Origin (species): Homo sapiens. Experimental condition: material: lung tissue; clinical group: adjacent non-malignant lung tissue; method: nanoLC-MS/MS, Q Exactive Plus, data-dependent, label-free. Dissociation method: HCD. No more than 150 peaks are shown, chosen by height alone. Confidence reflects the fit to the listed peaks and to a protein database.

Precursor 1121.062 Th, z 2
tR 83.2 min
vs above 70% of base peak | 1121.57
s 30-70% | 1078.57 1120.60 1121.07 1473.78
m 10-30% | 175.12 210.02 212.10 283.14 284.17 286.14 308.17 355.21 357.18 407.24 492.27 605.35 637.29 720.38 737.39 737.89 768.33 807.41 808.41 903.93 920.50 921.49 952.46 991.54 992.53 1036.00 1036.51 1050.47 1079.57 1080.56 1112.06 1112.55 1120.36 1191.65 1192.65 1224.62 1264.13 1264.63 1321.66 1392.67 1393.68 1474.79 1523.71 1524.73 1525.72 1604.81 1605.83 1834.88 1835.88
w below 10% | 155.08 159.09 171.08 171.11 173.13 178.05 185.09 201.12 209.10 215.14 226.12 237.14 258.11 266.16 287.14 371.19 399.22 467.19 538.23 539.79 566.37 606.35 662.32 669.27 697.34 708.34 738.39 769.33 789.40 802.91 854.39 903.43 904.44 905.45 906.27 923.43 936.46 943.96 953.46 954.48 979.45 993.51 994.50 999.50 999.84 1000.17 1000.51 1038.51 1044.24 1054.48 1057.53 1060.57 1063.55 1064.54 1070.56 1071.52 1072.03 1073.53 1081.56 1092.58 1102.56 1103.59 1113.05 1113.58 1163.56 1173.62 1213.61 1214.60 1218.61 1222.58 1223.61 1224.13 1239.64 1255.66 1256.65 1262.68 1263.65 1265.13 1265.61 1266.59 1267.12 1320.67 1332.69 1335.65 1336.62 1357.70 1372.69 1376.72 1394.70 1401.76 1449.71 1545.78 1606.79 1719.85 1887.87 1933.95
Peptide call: VAHVDDMPNALSALSDLHAHK, very high, 99%
Calculated monoisotopic mass: 2240.1008 Da
Protein: Hemoglobin subunit alpha (HBA1, P69905)
Position in protein: 71-91
Species: Homo sapiens
Precursor neutral mass: 2240.109 Da
Residues whose order the peaks leave open: H20-K21
Peak identities: [(171.11, "b_2"), (173.13, "LS-CO internal"), (201.12, "LS internal"), (209.10, "AH internal"), (212.10, "PN internal"), (237.14, "HV internal"), (266.16, "y_2-H2O"), (283.14, "PNA internal"), (284.17, "y_2"), (308.17, "b_3"), (355.21, "y_3"), (407.24, "b_4"), (467.19, "HVDD internal"), (492.27, "y_4"), (539.79, "y_10 2+"), (605.35, "y_5"), (606.35, "y_5 iso1"), (637.29, "b_6"), (720.38, "y_6"), (737.39, "y_14 2+"), (737.89, "y_14 2+ iso1"), (738.39, "y_14 2+ iso2"), (768.33, "b_7"), (769.33, "b_7 iso1"), (789.40, "y_7-H2O"), (802.91, "y_15 2+"), (807.41, "y_7"), (808.41, "y_7 iso1"), (920.50, "y_8"), (943.96, "b_18 2+"), (979.45, "b_9"), (991.54, "y_9"), (1036.00, "y_19 2+"), (1050.47, "b_10"), (1060.57, "y_10-H2O"), (1071.52, "y_20 2+"), (1072.03, "y_20 2+ iso1"), (1078.57, "y_10"), (1079.57, "y_10 iso1"), (1112.06, "prec-H2O 2+"), (1112.55, "prec-NH3 2+"), (1113.05, "prec-NH3 2+ iso1"), (1163.56, "b_11"), (1173.62, "y_11-H2O"), (1191.65, "y_11"), (1192.65, "y_11 iso1"), (1262.68, "y_12"), (1376.72, "y_13"), (1473.78, "y_14"), (1474.79, "y_14 iso1"), (1604.81, "y_15"), (1719.85, "y_16"), (1834.88, "y_17"), (1835.88, "y_17 iso1"), (1933.95, "y_18")]